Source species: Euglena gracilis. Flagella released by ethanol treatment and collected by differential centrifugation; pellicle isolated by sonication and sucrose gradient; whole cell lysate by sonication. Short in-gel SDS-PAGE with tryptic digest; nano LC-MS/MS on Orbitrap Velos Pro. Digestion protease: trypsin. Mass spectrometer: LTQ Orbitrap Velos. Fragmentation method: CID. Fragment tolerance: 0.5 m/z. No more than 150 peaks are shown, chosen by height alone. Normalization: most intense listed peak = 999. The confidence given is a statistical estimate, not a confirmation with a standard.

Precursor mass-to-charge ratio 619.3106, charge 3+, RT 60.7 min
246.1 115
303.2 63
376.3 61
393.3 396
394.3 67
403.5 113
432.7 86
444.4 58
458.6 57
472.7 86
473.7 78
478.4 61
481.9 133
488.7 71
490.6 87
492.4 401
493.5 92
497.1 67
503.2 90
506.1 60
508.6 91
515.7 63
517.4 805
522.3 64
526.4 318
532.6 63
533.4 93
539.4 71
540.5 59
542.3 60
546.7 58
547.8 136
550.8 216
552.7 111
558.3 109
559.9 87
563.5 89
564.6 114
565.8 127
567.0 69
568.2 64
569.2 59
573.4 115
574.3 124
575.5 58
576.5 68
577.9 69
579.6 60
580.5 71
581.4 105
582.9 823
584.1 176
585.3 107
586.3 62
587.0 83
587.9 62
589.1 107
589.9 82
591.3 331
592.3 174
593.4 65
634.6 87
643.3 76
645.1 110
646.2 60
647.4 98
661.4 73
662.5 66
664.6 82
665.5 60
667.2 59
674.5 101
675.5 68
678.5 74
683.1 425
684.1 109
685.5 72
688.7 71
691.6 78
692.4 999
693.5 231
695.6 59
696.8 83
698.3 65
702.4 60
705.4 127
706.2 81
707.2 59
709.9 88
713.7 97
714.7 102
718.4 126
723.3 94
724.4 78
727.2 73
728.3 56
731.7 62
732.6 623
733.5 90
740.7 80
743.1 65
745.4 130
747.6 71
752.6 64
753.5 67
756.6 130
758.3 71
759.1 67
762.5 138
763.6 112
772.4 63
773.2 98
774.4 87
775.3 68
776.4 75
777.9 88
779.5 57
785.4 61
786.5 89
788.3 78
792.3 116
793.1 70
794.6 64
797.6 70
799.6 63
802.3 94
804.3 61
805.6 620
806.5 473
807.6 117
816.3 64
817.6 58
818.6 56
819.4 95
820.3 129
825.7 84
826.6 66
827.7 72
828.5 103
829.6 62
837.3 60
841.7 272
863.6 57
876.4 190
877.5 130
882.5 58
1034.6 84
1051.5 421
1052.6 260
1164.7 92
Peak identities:
246.1  y2 +AR
393.3  y3 +F
492.4  y4 +V
692.4  y6 +AE
805.6  y7 +I
403.5  y7++
591.3  b5
1051.5  b10
526.4  b10++
582.9  b11++ +I
683.1  b13++ +AE
732.6  b14++ +V
841.7  b16++ +FA
481.9  b9-H2O++
517.4  b10-H2O++
303.2  a3
394.3  y3 isotope
493.5  y4 isotope
693.5  y6 isotope
1052.6  b10 isotope
Rank 1: AVC(cam)M(ox)ISNSTAIAEVFAR (0.98)
Modified residues: carbamidomethylation on C3 and oxidation on M4
Molecular formula: C78H130N22O26S2
Error: +7.1 ppm
Share of listed intensity explained: 40%
Cleavages seen: 7 of 16
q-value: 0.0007
Precursor neutral mass: 1854.910 Da